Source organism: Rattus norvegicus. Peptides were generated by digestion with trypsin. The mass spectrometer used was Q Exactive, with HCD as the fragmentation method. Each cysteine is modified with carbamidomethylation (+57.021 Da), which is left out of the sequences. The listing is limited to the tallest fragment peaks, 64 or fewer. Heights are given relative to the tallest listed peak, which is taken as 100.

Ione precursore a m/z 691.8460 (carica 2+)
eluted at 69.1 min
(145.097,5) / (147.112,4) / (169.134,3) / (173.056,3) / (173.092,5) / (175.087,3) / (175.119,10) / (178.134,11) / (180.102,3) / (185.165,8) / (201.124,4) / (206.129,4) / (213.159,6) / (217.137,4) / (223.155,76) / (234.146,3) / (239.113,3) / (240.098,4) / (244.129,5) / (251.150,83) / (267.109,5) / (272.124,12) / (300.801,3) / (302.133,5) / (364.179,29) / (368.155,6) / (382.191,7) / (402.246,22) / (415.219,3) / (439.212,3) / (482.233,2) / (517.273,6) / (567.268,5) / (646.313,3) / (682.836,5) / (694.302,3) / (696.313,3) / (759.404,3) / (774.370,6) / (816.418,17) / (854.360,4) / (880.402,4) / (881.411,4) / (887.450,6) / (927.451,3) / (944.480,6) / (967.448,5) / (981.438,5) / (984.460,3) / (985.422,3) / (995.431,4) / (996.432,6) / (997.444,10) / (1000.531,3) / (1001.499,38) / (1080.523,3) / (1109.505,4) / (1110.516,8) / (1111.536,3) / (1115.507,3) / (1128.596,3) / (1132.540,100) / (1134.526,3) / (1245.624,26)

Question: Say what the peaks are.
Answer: y1 +R 175.119 | y3 +LN 402.246 | y4 +D 517.273 | y5 +E 646.313 | y6 +L 759.404 | y7 +G 816.418 | y8 +Q 944.480 | y9 +G 1001.499 | y10 +M 1132.540 | y11 +L 1245.624 | b2 +HL 251.150 | b3 +M 382.191 | b4 +G 439.212 | b5 +Q 567.268 | b9 981.438 | y8-NH3 927.451 | y10-NH3 1115.507 | b3-H2O 364.179 | a2 223.155 | precursor-H2O^2 682.836

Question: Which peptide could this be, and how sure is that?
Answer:
1. HLMGQGLEDLNR, 99%

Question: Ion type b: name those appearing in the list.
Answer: b2, b3, b4, b5 and b9.

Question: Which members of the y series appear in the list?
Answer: y1, y3, y4, y5, y6, y7, y8, y9, y10 and y11.